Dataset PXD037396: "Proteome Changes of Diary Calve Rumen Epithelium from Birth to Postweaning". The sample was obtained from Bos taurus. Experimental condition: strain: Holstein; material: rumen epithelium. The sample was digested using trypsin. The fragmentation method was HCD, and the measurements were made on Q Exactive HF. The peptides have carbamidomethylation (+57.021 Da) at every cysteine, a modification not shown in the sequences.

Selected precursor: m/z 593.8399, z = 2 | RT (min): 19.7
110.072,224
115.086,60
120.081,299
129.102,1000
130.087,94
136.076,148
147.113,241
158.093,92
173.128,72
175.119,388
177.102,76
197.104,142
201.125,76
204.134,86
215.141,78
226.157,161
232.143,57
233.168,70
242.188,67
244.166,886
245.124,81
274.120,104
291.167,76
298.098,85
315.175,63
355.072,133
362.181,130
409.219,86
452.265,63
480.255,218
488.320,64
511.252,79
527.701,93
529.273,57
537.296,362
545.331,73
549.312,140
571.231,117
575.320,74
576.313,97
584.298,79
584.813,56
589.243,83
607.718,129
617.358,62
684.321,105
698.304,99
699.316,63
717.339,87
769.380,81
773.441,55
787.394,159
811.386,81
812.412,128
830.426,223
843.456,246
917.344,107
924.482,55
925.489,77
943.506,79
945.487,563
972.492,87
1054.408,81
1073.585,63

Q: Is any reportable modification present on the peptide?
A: No, there is none to report.

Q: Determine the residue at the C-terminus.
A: Lysine, K.

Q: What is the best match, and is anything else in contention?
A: IKGDLDTSIPK
Chance of being right: 99%

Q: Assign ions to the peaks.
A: 129.102 [y1-H2O+]; 130.087 [y1-NH3+]; 147.113 [y1+]; 226.157 [y2-H2O+]; 242.188 [b2+]; 244.166 [y2+]; 537.296 [y10++]; 545.331 [y5+]; 773.441 [y7+]; 812.412 [b8-H2O+]; 830.426 [b8+]; 943.506 [b9+]; 945.487 [y9+]; 1073.585 [y10+]
Probably co-isolated: GREPEELLSR, 2+, precursor 593.31. Ions: 175.119 [y1+]; 488.320 [y4+]; 617.358 [y5+]; 843.456 [y7+]; 924.482 [b8+]